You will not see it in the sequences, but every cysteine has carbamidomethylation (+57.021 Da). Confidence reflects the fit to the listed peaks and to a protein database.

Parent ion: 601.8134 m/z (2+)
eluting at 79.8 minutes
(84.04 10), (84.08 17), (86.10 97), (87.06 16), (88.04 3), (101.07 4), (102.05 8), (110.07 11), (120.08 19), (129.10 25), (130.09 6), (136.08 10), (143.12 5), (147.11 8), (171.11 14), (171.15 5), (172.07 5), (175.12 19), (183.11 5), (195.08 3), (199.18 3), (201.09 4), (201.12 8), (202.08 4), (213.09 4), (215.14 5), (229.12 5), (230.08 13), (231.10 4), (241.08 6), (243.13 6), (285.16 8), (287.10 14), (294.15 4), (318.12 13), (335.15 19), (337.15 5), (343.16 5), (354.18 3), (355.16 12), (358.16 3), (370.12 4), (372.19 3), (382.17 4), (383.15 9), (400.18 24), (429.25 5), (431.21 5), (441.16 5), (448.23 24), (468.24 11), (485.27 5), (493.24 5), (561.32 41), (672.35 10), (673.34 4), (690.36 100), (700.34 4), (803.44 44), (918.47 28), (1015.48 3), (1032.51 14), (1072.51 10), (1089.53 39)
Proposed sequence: LGNDIELICR
Posterior probability: 99%
Chemical formula: C50H87N15O17S; Precursor error: -0.2 ppm; Intensity explained: 76%; Backbone bonds with an ion: 9 of 9; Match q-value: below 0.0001; Measured neutral mass: 1201.612 Da; Residues whose order the peaks leave open: none
Explained peaks:
84.04 E-H2O immonium
86.10 L/I immonium
87.06 N immonium
88.04 D immonium
102.05 E immonium
143.12 a2
171.11 b2
172.07 int GN
175.12 y1
201.12 int DI-CO
202.08 int ND-CO
215.14 int IE-CO
229.12 int DI
230.08 int ND
243.13 int IE
285.16 b3
287.10 int GND
318.12 y2-NH3
335.15 y2
343.16 int NDI
358.16 int DIE
372.19 a4
382.17 b4-H2O
383.15 b4-NH3
400.18 b4
431.21 y3-NH3
448.23 y3
561.32 y4
672.35 y5-H2O
690.36 y5
803.44 y6
918.47 y7
1015.48 y8-NH3
1032.51 y8
1072.51 y9-NH3
1089.53 y9

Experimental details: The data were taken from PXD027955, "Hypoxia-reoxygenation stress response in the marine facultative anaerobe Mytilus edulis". Sample from Mytilus edulis. The digestion used trypsin. Instrument | Q Exactive.